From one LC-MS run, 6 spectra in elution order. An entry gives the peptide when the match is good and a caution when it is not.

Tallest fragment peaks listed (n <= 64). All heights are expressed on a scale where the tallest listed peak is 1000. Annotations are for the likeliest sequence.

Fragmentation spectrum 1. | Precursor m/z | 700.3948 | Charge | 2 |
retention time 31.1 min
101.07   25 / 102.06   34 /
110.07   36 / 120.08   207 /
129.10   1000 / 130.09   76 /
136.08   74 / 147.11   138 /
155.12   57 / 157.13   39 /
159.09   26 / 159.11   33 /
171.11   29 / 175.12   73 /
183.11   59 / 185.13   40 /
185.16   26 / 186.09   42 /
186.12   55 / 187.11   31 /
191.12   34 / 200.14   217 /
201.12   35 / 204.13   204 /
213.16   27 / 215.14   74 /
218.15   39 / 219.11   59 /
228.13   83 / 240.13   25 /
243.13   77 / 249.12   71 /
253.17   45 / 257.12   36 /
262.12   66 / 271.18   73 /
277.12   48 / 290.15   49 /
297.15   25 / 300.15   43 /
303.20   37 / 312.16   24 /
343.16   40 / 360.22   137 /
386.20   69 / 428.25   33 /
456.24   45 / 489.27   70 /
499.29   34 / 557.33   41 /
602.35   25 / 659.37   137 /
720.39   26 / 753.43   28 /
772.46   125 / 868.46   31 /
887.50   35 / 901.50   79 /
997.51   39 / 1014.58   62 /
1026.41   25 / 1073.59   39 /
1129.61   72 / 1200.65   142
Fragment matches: 102.06 imm(E), 129.10 y1-H2O, 130.09 y1-NH3, 147.11 y1, 183.11 b2-NH3, 186.12 y2-H2O, 187.11 y2-NH3, 200.14 b2, 204.13 y2, 253.17 b3-H2O, 271.18 b3, 300.15 int. ADL, 303.20 y3, 343.16 int. EGVG, 360.22 y4, 386.20 b4, 428.25 int. KADL, 489.27 y5, 499.29 b5, 602.35 y6, 659.37 y7, 772.46 y8, 901.50 y9, 1014.58 y10, 1129.61 y11, 1200.65 y12
Matches:
1. AKADLELGLEGVGK: very strong
Modifications: none
Bond coverage: 12 of 13
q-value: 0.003
Specificity: one end was not made by the enzyme
Residues the ladder does not order: A1-K2

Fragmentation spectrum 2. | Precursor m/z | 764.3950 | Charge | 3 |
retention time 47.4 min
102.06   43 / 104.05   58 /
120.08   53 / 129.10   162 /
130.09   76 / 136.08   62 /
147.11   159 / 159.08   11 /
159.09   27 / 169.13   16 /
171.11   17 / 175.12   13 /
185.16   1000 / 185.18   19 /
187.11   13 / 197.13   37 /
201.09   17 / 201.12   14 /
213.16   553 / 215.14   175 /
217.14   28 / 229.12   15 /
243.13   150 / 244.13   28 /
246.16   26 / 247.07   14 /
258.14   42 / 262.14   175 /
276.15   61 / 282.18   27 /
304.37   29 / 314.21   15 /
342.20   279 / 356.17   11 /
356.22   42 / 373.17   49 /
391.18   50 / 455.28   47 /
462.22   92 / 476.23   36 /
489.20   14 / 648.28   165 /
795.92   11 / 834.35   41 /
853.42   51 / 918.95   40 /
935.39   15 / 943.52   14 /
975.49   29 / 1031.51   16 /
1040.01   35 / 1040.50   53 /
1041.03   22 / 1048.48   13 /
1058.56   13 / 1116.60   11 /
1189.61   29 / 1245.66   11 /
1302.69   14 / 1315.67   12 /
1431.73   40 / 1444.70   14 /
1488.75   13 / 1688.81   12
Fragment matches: no ion series assigned
Matches: unknown

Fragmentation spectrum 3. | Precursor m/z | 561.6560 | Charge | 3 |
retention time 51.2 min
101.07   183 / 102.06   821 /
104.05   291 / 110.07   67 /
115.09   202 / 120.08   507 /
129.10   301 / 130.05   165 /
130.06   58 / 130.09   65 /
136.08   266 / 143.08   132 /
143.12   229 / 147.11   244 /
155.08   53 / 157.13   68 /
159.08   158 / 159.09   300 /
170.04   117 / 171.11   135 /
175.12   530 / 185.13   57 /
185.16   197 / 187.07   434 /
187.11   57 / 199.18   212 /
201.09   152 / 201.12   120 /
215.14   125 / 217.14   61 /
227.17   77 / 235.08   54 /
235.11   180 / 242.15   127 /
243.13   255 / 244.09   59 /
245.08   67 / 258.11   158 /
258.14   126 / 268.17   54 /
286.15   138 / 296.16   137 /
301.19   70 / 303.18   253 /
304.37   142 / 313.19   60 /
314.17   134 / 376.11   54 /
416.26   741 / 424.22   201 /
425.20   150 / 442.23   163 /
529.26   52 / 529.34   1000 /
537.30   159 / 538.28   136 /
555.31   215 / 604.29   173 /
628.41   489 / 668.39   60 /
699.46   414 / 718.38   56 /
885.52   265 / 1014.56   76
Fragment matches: 101.07 a1, 102.06 imm(E), 143.12 int. AV-CO, 157.13 int. AL-CO, 159.08 int. EG-CO, 171.11 int. AV, 175.12 y1, 185.13 int. AL, 187.07 int. EG, 199.18 int. IL-CO, 201.09 int. EA, 215.14 int. LE-CO, 227.17 int. IL, 242.15 int. LQ, 243.13 int. LE, 258.11 int. GEA, 286.15 y2-NH3, 296.16 b3-NH3, 303.18 y2, 313.19 b3, 314.17 int. ALE, 416.26 y3, 424.22 b4-H2O, 425.20 b4-NH3, 442.23 b4, 529.34 y4, 537.30 b5-H2O, 538.28 b5-NH3, 555.31 b5, 628.41 y5, 668.39 b6, 699.46 y6, 885.52 y8, 1014.56 y9
Matches:
1. QALEILEGEAVLLQR with an M+1 precursor: very strong
Modifications: none
Bond coverage: 11 of 14
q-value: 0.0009
Residues the ladder does not order: Q1-L3, G8-E9

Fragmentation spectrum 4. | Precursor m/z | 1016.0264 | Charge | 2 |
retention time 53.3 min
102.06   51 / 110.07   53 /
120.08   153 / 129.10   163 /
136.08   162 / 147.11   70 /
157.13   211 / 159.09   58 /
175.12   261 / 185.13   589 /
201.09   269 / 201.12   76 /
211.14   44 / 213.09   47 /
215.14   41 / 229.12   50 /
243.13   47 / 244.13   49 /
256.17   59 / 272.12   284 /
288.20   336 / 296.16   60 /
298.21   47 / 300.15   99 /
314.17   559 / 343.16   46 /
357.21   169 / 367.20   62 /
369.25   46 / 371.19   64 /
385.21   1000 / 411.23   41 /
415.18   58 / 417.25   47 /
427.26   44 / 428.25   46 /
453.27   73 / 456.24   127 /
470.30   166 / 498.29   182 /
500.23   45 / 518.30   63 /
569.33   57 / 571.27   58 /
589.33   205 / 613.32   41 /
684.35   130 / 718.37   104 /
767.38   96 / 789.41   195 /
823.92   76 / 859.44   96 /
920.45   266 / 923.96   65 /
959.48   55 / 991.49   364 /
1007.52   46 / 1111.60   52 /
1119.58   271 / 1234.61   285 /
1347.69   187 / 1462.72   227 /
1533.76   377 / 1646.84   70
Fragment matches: no ion series assigned
Matches: no reliable match

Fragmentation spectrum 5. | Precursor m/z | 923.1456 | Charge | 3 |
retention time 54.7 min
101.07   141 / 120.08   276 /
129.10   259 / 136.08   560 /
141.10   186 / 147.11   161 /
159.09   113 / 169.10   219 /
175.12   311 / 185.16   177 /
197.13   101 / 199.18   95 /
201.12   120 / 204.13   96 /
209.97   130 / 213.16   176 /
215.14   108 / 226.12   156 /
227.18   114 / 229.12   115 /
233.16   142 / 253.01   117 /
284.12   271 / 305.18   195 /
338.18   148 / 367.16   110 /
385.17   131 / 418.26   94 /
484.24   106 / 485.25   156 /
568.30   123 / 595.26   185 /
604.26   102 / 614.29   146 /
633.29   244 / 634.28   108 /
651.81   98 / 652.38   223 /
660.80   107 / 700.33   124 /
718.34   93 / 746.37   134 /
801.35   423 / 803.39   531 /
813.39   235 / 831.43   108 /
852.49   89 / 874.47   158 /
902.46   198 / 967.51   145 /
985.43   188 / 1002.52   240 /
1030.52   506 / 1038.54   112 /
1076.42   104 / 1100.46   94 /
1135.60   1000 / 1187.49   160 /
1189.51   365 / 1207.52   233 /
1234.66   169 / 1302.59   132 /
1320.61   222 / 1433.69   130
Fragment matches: 120.08 imm(F), 129.10 y1-H2O, 147.11 y1, 201.12 a2, 204.13 y2, 229.12 b2, 284.12 int. PDA, 305.18 y3, 385.17 int. PADT, 418.26 y4, 484.24 int. PADTV, 568.30 y11^2+, 595.26 b11-H2O^2+, 604.26 b11^2+, 651.81 b12-H2O^2+, 660.80 b12^2+, 852.49 y8, 967.51 y9, 1038.54 y10, 1135.60 y11, 1189.51 b11-H2O, 1207.52 b11, 1234.66 y12, 1302.59 b12-H2O, 1320.61 b12, 1433.69 b13
Matches:
1. IDNPDAHDDLTILVVPADTVSFITGK with an M+1 precursor: very strong
Modifications: none
Bond coverage: 13 of 25
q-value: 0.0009
Residues the ladder does not order: I1-D2, N3-T11, T19-F22

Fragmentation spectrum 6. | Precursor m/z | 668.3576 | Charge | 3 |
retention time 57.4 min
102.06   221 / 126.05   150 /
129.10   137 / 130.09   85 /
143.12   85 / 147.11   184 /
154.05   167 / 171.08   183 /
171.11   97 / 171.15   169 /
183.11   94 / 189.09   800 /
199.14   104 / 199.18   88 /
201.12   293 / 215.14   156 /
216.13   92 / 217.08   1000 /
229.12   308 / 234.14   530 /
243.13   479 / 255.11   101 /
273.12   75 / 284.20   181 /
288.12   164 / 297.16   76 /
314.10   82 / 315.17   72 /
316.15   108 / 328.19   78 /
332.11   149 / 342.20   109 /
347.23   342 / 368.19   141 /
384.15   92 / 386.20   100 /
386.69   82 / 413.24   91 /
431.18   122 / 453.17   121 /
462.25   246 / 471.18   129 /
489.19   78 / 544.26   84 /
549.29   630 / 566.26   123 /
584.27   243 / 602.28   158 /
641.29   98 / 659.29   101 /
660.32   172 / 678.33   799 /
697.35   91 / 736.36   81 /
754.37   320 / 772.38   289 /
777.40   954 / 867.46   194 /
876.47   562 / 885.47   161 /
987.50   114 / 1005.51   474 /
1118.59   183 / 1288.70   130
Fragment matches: no ion series assigned
Matches: unknown

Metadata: The sample was obtained from Prorocentrum donghaiense. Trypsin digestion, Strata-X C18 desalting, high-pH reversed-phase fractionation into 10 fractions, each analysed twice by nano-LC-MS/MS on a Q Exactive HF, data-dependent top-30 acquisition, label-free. Experimental condition: material: cells (field phytoplankton); setting: coastal sea, dinoflagellate bloom area; extract: tryptic peptides, high-pH reversed-phase fraction. The digesting enzyme was trypsin. Data were collected with HCD fragmentation on Q Exactive HF.